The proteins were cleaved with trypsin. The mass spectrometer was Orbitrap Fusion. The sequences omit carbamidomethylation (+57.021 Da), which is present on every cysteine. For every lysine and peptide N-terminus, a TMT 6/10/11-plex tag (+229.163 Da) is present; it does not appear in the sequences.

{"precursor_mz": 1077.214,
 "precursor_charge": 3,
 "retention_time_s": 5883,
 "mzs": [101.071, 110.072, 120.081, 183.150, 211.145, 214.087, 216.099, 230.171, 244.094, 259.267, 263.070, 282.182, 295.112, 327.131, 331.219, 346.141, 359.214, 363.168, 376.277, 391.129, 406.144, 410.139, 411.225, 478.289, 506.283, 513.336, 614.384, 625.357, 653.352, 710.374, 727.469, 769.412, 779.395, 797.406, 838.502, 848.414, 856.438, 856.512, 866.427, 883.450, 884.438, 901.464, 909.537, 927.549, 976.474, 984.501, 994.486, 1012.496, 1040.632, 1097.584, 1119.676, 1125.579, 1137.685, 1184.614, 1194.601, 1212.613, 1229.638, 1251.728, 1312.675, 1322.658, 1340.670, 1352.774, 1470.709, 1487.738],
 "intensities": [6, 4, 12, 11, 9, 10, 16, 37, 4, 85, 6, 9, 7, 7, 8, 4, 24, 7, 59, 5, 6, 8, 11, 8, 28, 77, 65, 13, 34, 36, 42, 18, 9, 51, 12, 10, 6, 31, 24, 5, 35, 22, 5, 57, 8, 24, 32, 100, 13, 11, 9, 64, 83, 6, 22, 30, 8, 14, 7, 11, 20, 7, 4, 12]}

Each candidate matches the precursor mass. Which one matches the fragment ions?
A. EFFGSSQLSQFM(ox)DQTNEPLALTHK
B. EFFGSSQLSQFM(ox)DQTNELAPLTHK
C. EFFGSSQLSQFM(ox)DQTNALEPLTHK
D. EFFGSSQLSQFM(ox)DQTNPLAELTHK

Answer D: EFFGSSQLSQFM(ox)DQTNPLAELTHK.

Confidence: confident
Explained peaks:
376.277,y1
513.336,y2
614.384,y3
727.469,y4
856.512,y5
927.549,y6
1040.632,y7
1137.685,y8
1251.728,y9
1352.774,y10
359.214,b1
506.283,b2
653.352,b3
710.374,b4
797.406,b5
884.438,b6
1012.496,b7
1125.579,b8
1212.613,b9
1340.670,b10
1487.738,b11
838.502,y5-H2O
909.537,y6-H2O
1119.676,y8-H2O
779.395,b5-H2O
866.427,b6-H2O
994.486,b7-H2O
1194.601,b9-H2O
1322.658,b10-H2O
1470.709,b11-NH3
331.219,a1
478.289,a2
625.357,a3
769.412,a5
856.438,a6
984.501,a7
1097.584,a8
1184.614,a9
1312.675,a10
183.150,int. PL-CO
211.145,int. PL
216.099,int. SQ
244.094,int. DQ
263.070,int. M(ox)D
282.182,int. PLA
295.112,int. FM(ox)
363.168,int. SQF
391.129,int. M(ox)DQ
410.139,int. FM(ox)D
411.225,int. PLAE
101.071,imm. Q
110.072,imm. H
120.081,imm. F
230.171,cleaved tag